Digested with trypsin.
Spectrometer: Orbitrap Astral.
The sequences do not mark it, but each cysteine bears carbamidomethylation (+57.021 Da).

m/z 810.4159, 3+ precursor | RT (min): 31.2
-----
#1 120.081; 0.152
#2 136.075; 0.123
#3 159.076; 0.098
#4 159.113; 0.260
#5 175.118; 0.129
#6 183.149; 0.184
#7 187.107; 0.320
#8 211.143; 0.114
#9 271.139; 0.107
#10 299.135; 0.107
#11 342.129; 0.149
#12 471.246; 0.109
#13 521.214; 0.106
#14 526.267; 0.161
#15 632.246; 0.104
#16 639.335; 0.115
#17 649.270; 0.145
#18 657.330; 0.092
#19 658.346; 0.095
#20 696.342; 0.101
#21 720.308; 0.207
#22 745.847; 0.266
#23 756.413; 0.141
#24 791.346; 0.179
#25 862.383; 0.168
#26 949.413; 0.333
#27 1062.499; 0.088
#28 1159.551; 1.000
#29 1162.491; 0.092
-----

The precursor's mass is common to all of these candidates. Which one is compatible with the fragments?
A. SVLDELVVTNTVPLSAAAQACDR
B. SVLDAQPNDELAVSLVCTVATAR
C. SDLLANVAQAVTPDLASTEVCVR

A fits best. Matches among the b and y ions: 11 for A, 2 for B and 1 for C.

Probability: 0.99
Ion assignments: internal-SA (159.076), a2 (159.113), y1 (175.118), internal-PL-CO (183.149), b2 (187.107), internal-PL (211.143), internal-AAQ (271.139), internal-LDEL (471.246), y4 (521.214), y5-NH3 (632.246), b6-H2O (639.335), y5 (649.270), y6 (720.308), b7 (756.413), y7 (791.346), y8 (862.383), y9 (949.413), y10 (1062.499), y11 (1159.551)